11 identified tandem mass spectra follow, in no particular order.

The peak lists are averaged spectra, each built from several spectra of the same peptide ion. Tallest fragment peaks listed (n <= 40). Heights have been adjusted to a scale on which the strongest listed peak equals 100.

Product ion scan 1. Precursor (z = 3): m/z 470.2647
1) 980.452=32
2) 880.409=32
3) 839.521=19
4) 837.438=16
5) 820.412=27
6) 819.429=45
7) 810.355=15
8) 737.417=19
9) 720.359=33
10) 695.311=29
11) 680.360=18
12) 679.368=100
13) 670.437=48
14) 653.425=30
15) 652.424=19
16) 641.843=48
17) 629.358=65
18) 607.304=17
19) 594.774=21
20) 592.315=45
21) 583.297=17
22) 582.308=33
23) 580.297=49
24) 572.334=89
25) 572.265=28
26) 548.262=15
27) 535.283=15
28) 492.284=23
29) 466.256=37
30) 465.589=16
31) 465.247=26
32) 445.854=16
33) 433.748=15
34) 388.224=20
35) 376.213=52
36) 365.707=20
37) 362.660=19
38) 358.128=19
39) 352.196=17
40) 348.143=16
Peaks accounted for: {"y4": 376.213, "y6": 572.334, "y7": 629.358, "y8²⁺": 365.707, "b3": 352.196, "b5": 580.297, "b6": 679.368, "b8": 837.438, "b8-H2O": 819.429, "int. HLDV": 465.247, "b6 M+1": 680.360}
Call: TLHLDVTGPVAASK
Match confidence: fairly confident
Elemental formula: C62H105N17O20

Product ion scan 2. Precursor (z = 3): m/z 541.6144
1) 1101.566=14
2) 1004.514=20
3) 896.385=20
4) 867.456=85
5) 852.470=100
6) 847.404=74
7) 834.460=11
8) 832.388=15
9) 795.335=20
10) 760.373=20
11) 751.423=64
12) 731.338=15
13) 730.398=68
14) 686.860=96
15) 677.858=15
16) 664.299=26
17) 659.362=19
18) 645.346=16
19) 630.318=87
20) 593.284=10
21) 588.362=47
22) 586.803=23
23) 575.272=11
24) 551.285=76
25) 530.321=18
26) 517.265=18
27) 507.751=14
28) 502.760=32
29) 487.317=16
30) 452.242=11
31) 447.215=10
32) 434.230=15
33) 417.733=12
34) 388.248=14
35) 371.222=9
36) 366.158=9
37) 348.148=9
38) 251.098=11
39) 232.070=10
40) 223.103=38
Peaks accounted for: {"y4": 530.321, "y5": 659.362, "y6": 730.398, "y7": 867.456, "y7²⁺": 434.230, "y8": 1004.514, "y8²⁺": 502.760, "y9": 1101.566, "y9²⁺": 551.285, "y10²⁺": 586.803, "y11²⁺": 630.318, "y12²⁺": 686.860, "b2": 251.098, "b8²⁺": 447.215, "y12-H2O²⁺": 677.858, "a2": 223.103}
Call: SYLSAPHHAELIER
Match confidence: confident
Elemental formula: C72H111N21O22

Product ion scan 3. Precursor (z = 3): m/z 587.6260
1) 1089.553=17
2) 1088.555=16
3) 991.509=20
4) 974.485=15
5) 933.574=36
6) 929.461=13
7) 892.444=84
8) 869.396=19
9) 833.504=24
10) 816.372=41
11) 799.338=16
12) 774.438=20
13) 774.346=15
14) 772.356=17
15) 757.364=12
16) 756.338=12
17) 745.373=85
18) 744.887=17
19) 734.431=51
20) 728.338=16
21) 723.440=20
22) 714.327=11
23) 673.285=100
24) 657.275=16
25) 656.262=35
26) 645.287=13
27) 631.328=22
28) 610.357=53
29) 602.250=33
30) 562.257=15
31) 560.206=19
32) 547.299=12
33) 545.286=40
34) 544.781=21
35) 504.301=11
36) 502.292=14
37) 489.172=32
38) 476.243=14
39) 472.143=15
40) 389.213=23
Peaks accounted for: {"y3": 389.213, "y4": 502.292, "y5": 631.328, "y6": 745.373, "y7": 892.444, "y8": 991.509, "y9": 1088.555, "y9²⁺": 544.781, "b4": 489.172, "b5": 602.250, "b6": 673.285, "b8": 869.396, "y6-NH3": 728.338, "y8-NH3": 974.485, "y13-H2O²⁺": 772.356, "b4-NH3": 472.143, "b6-NH3": 656.262, "a6": 645.287, "b6-NH3 M+1": 657.275, "y9 M+1": 1089.553}
Call: QAC(cam)ELAPVFNELVDR
Match confidence: confident
Elemental formula: C76H121N21O25S

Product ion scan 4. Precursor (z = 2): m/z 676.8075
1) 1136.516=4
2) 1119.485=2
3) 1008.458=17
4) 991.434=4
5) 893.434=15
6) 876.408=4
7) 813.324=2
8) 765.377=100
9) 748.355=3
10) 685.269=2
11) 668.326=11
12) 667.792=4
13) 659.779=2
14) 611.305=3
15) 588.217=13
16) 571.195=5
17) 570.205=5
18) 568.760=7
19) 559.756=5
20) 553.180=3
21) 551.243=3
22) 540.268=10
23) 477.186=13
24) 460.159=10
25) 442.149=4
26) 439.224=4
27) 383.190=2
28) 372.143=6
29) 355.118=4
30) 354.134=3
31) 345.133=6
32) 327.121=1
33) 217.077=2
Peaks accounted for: {"y3": 439.224, "y4": 540.268, "y5": 611.305, "y6": 668.326, "y7": 765.377, "y7²⁺": 383.190, "y8": 893.434, "y9": 1008.458, "y10": 1136.516, "y10²⁺": 568.760, "b2": 217.077, "b3": 345.133, "b4": 460.159, "b5": 588.217, "b6": 685.269, "b8": 813.324, "y7-NH3": 748.355, "y8-NH3": 876.408, "y9-NH3": 991.434, "y10-NH3": 1119.485, "y10-H2O²⁺": 559.756, "b3-H2O": 327.121, "b4-H2O": 442.149, "b5-H2O": 570.205, "b5-NH3": 571.195, "p-H2O²⁺": 667.792, "int. QDQ": 372.143}
Call: SEQDQPGATTYR
Match confidence: confident
Elemental formula: C55H85N17O23

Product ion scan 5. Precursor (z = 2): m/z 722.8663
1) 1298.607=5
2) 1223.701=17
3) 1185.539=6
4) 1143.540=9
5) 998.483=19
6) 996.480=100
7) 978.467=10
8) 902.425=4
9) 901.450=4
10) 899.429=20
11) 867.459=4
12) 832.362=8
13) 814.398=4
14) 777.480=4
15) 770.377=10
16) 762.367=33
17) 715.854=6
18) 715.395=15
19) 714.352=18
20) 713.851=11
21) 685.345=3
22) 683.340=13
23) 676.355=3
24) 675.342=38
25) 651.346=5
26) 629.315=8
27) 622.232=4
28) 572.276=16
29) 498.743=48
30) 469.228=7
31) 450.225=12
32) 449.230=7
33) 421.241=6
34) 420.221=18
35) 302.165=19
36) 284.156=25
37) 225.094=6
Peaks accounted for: {"y3": 420.221, "y6": 675.342, "y7": 762.367, "y8": 899.429, "y8²⁺": 450.225, "y9": 996.480, "y9²⁺": 498.743, "y10": 1143.540, "y10²⁺": 572.276, "b3": 302.165, "b4": 449.230, "b6": 683.340, "b7": 770.377, "b11": 1185.539, "b12": 1298.607, "y9-H2O": 978.467, "b3-H2O": 284.156, "a4": 421.241, "p-H2O²⁺": 713.851, "p-NH3²⁺": 714.352, "int. HS": 225.094, "y6 M+1": 676.355}
Call: STLFPHSPSAC(cam)LK
Match confidence: confident
Elemental formula: C64H101N17O19S

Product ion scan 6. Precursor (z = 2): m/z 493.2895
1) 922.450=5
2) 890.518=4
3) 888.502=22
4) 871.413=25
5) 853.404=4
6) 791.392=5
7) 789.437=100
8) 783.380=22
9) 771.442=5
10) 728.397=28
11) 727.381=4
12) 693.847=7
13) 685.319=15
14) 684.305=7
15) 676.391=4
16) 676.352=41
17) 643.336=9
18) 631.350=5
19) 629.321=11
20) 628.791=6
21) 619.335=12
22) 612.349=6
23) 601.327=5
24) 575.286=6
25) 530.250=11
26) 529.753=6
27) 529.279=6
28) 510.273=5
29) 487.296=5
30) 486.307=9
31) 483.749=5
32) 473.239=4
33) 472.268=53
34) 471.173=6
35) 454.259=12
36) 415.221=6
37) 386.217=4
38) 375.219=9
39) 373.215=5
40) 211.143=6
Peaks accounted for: {"y3": 375.219, "y4": 472.268, "y5": 619.335, "y6": 676.352, "y7": 789.437, "y8": 888.502, "y4-H2O": 454.259, "y5-H2O": 601.327, "y7-H2O²⁺": 386.217, "int. IGFP": 415.221}
Call: PVIGFPVEK
Match confidence: confident
Elemental formula: C48H76N10O12

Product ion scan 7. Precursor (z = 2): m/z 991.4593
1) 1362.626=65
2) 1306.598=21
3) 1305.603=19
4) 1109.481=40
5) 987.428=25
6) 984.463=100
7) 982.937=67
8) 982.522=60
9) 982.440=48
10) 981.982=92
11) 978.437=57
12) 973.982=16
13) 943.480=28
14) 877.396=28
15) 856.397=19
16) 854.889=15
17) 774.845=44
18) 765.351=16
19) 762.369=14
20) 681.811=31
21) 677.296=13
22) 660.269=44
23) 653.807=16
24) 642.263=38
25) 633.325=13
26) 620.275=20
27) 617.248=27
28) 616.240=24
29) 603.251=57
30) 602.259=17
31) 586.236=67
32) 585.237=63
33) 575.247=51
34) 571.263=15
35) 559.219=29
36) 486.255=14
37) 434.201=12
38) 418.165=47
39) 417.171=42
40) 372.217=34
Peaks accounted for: {"y3": 372.217, "y4": 486.255, "y5": 633.325, "y6": 762.369, "y7": 877.396, "y8": 978.437, "y9": 1109.481, "y11": 1305.603, "y12": 1362.626, "y12²⁺": 681.811, "y13²⁺": 774.845, "b4": 434.201, "b5": 620.275, "b6": 677.296, "b4-NH3": 417.171, "b5-H2O": 602.259, "b5-NH3": 603.251, "b6-NH3": 660.269, "b8-NH3": 856.397, "b9-NH3": 987.428, "p-H2O²⁺": 982.440, "p-NH3²⁺": 982.937, "y11 M+1": 1306.598}
Call: QFGTWGPVMTDEFNPQK
Match confidence: confident
Elemental formula: C90H128N22O27S

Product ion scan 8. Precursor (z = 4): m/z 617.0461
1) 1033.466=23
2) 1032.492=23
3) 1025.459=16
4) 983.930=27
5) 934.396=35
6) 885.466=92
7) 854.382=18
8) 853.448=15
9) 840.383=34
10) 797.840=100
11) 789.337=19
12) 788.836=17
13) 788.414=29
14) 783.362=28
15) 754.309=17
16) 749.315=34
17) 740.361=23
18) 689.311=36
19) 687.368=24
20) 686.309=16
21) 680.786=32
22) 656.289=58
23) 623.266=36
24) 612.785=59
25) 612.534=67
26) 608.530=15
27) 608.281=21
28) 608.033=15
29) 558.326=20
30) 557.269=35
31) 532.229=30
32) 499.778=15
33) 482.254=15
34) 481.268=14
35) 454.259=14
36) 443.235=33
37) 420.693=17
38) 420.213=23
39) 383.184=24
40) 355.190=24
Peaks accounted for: {"y4": 420.213, "y5": 557.269, "y6": 686.309, "y7": 783.362, "y8": 840.383, "y8²⁺": 420.693, "y10": 1025.459, "y13²⁺": 680.786, "y14²⁺": 749.315, "y15²⁺": 797.840, "y15³⁺": 532.229, "y16²⁺": 854.382, "y17²⁺": 934.396, "y17³⁺": 623.266, "y18²⁺": 983.930, "y18³⁺": 656.289, "y19²⁺": 1033.466, "y19³⁺": 689.311, "y15-H2O²⁺": 788.836, "b4-NH3": 383.184, "b5-H2O": 481.268, "b5-NH3": 482.254, "b7-H2O": 740.361, "b8-H2O": 853.448, "p-H2O⁴⁺": 612.534, "p-NH3⁴⁺": 612.785, "y15-H2O²⁺ M+1": 789.337}
Call: QTGLVVC(cam)LPHGYDGQGPEHSSAR
Match confidence: confident
Elemental formula: C104H161N33O35S

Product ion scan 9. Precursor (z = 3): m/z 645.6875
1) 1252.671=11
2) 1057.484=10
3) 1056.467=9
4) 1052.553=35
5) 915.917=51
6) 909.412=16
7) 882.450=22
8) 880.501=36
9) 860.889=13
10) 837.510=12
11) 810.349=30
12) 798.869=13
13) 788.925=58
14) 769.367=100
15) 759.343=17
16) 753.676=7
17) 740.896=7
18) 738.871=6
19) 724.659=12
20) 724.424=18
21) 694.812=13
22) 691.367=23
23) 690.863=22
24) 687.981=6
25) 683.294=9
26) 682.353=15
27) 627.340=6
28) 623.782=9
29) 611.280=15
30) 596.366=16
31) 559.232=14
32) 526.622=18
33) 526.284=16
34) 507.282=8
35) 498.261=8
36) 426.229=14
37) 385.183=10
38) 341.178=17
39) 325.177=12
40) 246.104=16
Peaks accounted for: {"y4": 559.232, "y6": 769.367, "y6²⁺": 385.183, "y7": 882.450, "y8²⁺": 498.261, "y9": 1052.553, "y11": 1252.671, "y12²⁺": 690.863, "y14²⁺": 788.925, "b3": 246.104, "y12-NH3²⁺": 682.353, "b4-H2O": 341.178, "int. PVQ": 325.177, "int. PVQT": 426.229, "y12²⁺ M+1": 691.367}
Call: TGSLPVQTVGLLPLHC(cam)SR
Match confidence: confident
Elemental formula: C84H143N25O25S

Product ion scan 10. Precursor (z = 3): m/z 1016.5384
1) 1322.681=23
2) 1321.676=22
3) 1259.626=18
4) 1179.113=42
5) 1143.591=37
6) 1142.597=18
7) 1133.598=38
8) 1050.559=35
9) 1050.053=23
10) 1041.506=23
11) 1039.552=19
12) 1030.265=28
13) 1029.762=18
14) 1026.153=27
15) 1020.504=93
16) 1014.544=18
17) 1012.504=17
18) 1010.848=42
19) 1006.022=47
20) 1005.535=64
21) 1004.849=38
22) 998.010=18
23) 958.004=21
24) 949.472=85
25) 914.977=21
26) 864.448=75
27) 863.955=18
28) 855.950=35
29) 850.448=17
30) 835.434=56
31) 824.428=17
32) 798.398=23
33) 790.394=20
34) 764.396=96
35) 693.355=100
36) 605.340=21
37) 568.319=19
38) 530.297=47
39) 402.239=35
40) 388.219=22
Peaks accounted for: {"y3": 402.239, "y4": 530.297, "y5": 693.355, "y6": 764.396, "y7": 835.434, "y8": 949.472, "y9": 1020.504, "y10": 1133.598, "y12": 1321.676, "b11": 1039.552, "b18²⁺": 863.955, "b20²⁺": 958.004, "b21²⁺": 1014.544, "b22²⁺": 1050.053, "b24²⁺": 1142.597, "b26²⁺": 1259.626, "b12-NH3²⁺": 568.319, "b17-H2O²⁺": 798.398, "b21-H2O²⁺": 1005.535, "b21-NH3²⁺": 1006.022, "p-NH3³⁺": 1010.848, "b22²⁺ M+1": 1050.559, "y12 M+1": 1322.681}
Call: SLKPDGTGGLIIDSGTTITSLANAAYQQVR
Match confidence: fairly confident
Elemental formula: C131H219N37O46

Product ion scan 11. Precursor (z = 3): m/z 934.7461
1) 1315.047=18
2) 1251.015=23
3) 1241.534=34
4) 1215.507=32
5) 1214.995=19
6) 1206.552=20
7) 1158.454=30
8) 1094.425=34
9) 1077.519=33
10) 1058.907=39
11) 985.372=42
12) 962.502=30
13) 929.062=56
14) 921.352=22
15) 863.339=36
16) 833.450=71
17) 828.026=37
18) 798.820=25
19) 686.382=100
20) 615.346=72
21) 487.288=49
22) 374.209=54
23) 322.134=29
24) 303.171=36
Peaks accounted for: {"y2": 303.171, "y3": 374.209, "y4": 487.288, "y5": 615.346, "y6": 686.382, "y7": 833.450, "y8": 962.502, "y9": 1077.519, "y10": 1206.552, "b3": 322.134, "b14²⁺": 798.820, "b15²⁺": 863.339, "b17²⁺": 985.372, "b18²⁺": 1058.907, "b19²⁺": 1094.425, "b20²⁺": 1158.454, "b21²⁺": 1214.995, "p-NH3³⁺": 929.062, "b21²⁺ M+1": 1215.507}
Call: SYAPPEHNDNVNEEEDEFAQLAQR
Match confidence: fairly confident
Elemental formula: C118H172N34O46

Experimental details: This sample is of Zea mays origin. Fragmentation by CID.